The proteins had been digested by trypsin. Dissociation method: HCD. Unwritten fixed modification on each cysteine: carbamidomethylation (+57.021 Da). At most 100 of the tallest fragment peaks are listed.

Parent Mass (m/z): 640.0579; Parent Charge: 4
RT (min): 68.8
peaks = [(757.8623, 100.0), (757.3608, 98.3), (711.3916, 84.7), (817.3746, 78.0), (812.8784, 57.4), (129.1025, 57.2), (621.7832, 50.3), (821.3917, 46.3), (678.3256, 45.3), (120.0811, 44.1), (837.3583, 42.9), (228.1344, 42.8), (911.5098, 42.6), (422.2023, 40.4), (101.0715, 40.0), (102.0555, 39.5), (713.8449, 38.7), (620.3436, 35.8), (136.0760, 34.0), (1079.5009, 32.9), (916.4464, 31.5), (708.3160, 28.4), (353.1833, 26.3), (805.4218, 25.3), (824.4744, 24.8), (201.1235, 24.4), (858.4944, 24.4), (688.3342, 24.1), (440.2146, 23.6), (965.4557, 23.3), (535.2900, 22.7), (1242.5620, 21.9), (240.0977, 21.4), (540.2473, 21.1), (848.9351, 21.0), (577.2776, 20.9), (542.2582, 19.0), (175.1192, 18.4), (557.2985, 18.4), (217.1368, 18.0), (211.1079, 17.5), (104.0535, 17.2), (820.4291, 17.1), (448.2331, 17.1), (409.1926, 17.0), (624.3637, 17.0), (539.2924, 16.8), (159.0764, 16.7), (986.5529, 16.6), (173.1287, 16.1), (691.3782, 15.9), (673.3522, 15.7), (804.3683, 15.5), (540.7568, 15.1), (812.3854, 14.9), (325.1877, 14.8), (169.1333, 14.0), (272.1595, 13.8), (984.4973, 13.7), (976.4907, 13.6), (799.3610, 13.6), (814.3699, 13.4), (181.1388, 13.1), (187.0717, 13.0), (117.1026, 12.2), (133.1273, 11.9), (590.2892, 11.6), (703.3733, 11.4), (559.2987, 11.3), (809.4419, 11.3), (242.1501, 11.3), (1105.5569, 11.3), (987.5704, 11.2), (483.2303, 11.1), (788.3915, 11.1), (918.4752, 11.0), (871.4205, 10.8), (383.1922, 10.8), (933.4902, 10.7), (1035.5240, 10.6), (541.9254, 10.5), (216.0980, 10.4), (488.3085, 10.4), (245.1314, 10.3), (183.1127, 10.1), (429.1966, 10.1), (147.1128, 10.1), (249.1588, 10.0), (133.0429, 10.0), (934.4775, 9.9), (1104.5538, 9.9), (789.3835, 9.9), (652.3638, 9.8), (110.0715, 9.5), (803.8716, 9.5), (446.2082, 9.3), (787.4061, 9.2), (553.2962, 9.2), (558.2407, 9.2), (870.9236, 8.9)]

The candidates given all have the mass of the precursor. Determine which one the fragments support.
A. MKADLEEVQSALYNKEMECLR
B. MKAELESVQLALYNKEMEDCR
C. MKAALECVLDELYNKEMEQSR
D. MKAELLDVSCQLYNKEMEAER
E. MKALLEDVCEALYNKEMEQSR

A; MKADLEEVQSALYNKEMECLR. Series b and y, matched ions: 21 for A, 3 for B, 3 for C, 1 for D and 1 for E.

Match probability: 0.99
Fragment assignments: 757.8623 is y12 2+ isotope; 757.3608 is y12 2+; 817.3746 is b7; 812.8784 is y13-NH3 2+; 621.7832 is y9 2+; 821.3917 is y13 2+; 678.3256 is y10 2+; 837.3583 is y6; 101.0715 is Q immonium; 102.0555 is E immonium; 713.8449 is y11 2+; 136.0760 is Y immonium; 1079.5009 is y8; 916.4464 is b8; 708.3160 is y5; 688.3342 is b6; 965.4557 is y7; 1242.5620 is y9; 540.2473 is y8 2+; 577.2776 is y4; 175.1192 is y1; 104.0535 is M immonium; 448.2331 is y3; 409.1926 is b7 2+; 812.3854 is y13-H2O 2+; 272.1595 is int. SAL; 799.3610 is b7-H2O; 483.2303 is y7 2+; 871.4205 is y14 2+ isotope; 429.1966 is int. ADLE; 133.0429 is C(cam) immonium; 789.3835 is a7; 446.2082 is b4; 870.9236 is y14 2+